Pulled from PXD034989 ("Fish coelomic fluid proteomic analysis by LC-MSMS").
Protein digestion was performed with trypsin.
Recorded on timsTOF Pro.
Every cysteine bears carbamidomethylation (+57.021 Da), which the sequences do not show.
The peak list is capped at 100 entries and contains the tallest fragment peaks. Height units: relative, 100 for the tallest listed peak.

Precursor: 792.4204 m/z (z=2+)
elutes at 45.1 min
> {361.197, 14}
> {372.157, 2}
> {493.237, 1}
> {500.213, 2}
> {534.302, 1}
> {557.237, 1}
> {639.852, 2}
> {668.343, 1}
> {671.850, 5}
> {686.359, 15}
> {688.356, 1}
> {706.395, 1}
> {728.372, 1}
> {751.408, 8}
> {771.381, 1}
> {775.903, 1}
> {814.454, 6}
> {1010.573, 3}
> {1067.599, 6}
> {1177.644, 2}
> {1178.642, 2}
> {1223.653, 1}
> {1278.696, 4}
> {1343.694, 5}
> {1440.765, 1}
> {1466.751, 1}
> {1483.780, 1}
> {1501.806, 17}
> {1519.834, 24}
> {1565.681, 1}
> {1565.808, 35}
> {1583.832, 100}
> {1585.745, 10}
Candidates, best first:
- QLM[+15.9949]QGPVKPLDWR | firm, 99%
Modifications: oxidation on M3; Theoretical neutral mass: 1582.8290 Da; Intensity explained: 60%; Measured neutral mass: 1582.826 Da; Order taken from the database: Q1-L2, M3-Q4, P6-V7, P9-D11, W12-R13
What each peak is:
- 361.197: y2+
- 686.359: y5+
- 814.454: y6+
- 1010.573: y8+
- 1067.599: y9+
- 534.302: y9++
- 671.850: y11++
- 1223.653: b11+
- 668.343: y5-H2O+
- 1177.644: y10-H2O+
- 1278.696: y11-CH4SO+
- 639.852: y11-CH4SO++
- 372.157: b3-NH3+
- 500.213: b4-NH3+
- 557.237: b5-NH3+
- 1583.832: parent+
- 1178.642: y10-H2O+ isotope